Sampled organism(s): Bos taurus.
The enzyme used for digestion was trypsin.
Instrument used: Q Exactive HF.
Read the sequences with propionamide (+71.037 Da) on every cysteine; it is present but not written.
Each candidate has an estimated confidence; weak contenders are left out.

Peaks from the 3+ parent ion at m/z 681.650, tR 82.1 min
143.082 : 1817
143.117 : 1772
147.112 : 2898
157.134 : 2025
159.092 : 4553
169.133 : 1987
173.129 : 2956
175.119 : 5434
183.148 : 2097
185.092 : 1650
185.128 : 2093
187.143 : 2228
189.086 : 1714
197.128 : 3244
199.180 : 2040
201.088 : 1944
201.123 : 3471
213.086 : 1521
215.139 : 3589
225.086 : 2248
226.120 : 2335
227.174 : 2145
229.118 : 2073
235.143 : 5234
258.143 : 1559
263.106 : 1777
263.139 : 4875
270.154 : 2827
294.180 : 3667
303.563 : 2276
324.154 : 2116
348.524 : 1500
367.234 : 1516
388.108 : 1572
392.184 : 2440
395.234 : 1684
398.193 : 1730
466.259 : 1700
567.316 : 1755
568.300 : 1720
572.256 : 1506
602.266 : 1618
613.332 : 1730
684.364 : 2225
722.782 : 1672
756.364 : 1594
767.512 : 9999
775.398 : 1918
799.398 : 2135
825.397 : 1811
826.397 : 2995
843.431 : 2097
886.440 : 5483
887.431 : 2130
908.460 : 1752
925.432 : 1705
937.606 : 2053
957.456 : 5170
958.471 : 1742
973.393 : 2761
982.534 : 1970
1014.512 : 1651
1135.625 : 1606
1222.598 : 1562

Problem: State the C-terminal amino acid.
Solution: K, lysine.

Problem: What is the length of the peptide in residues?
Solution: The peptide is 18 residues long.

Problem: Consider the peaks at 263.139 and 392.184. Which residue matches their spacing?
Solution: It works out to 129.045, which fits glutamate (E) (residue mass 129.043).

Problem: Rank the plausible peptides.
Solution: YVEMSTFDIASDAFATFK [0.99]

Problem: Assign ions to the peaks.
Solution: [(147.11, "y1+"), (235.14, "a2+"), (263.14, "b2+"), (294.18, "y2+"), (392.18, "b3+"), (395.23, "y3+"), (466.26, "y4+"), (613.33, "y5+"), (684.36, "y6+"), (799.40, "y7+"), (826.40, "y15++"), (886.44, "y8+"), (957.46, "y9+"), (973.39, "b8+")]